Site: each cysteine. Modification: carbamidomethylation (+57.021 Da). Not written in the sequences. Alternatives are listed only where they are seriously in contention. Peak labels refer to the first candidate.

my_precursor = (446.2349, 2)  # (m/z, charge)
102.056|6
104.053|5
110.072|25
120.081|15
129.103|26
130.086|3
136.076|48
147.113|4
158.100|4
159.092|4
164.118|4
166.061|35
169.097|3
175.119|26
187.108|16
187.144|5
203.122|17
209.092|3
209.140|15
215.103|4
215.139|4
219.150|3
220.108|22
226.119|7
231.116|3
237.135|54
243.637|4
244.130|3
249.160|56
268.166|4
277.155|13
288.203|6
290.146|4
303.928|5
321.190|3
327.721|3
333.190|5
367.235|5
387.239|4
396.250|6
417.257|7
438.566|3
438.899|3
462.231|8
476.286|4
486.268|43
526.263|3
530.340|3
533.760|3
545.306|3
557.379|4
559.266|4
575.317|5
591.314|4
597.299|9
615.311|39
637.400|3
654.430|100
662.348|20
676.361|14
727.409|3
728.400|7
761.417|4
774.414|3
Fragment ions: {"102.056": "Imm-E", "136.076": "Imm-Y", "175.119": "y1", "243.637": "y4++", "249.160": "a2", "277.155": "b2", "290.146": "y2", "486.268": "y4", "597.299": "y5-H2O", "615.311": "y5", "728.400": "y6"}
Best candidate: YIEPVDR (99%)
Error: +6.1 ppm | Bond coverage: 5 of 6 | Source protein: Eukaryotic elongation factor 2 kinase (Eef2k, O08796) | Taxon: Mus musculus | Neutral mass: 890.455 Da
Probable second peptide in the scan: MVADTISR [z=2] - b2 231.116, y4 476.286, y5 591.314, y6 662.348, y7 761.417

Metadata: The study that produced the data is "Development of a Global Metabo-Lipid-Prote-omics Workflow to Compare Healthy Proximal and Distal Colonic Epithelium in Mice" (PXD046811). The specimen is from Mus musculus. Sample details: genotype: wild type; health: healthy. For digestion, trypsin was used. MS2 spectra: HCD, acquired on Q Exactive HF-X.